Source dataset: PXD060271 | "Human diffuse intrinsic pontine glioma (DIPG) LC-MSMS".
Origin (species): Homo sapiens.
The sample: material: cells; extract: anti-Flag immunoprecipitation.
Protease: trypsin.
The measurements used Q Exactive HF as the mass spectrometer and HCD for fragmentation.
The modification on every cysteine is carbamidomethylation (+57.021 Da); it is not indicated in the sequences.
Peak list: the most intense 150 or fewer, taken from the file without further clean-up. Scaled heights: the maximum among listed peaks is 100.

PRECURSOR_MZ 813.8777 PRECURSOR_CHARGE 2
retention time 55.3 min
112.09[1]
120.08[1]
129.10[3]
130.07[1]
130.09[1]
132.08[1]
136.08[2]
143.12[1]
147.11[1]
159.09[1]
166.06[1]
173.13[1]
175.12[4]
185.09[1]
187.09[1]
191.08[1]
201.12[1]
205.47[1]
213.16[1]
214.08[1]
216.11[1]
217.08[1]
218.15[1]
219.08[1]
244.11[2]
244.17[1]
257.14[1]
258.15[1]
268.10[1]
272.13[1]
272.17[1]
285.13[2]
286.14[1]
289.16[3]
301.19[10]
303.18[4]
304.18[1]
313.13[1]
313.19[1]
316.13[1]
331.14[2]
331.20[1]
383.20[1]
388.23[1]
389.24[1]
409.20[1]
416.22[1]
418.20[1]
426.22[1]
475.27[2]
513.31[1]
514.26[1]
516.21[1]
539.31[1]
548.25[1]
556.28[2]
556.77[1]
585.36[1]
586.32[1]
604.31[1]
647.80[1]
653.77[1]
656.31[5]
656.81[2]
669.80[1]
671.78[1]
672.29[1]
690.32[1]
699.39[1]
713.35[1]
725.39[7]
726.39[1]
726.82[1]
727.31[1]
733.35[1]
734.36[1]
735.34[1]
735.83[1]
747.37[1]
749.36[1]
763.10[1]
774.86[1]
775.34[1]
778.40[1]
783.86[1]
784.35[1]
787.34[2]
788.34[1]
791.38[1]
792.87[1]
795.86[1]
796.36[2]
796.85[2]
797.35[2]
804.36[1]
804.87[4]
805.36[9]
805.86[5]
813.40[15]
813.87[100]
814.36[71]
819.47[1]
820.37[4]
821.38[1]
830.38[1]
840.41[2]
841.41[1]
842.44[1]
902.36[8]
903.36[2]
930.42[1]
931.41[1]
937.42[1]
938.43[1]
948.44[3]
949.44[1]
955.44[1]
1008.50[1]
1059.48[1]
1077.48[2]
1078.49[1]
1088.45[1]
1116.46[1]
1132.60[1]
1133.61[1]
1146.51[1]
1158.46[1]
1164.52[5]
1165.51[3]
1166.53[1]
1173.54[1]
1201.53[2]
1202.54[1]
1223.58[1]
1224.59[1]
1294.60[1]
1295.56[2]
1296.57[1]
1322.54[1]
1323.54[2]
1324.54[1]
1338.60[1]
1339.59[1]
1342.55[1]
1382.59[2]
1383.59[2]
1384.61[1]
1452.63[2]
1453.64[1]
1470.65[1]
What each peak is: Imm-R-NH3 = 112.09, Imm-W = 159.09, y1 = 175.12, y2-NH3 = 272.13, y2 = 289.16, b2 = 316.13, y3-NH3 = 409.20, y3 = 426.22, b4 = 516.21, y4 = 539.31, y8(2+) = 556.28, y8(2+) isotope = 556.77, y10-NH3(2+) = 647.80, y10(2+) = 656.31, y10(2+) isotope = 656.81, b10(2+) = 669.80, y5 = 725.39, y5 isotope = 726.39, b11(2+) = 726.82, b6 = 787.34, b6 isotope = 788.34, prec-H2O(2+) = 804.87, prec-NH3(2+) = 805.36, prec-NH3(2+) isotope = 805.86, prec(2+) = 813.87, y6 = 840.41, y6 isotope = 841.41, b7 = 902.36, b7 isotope = 903.36, y7-H2O = 937.42, y7-H2O isotope = 938.43, y7 = 955.44, b8 = 1088.45, b9 = 1201.53, b9 isotope = 1202.54, y10-NH3 = 1294.60, b10 = 1338.60, b10 isotope = 1339.59, b11 = 1452.63, b11 isotope = 1453.64
Assignment: WEAERDDWLHNR (confident)
Modified residues: none
Chemical formula: C71H99N23O22
Error: +4.5 ppm
Backbone bonds with an ion: 9 of 11
Measured neutral mass: 1625.741 Da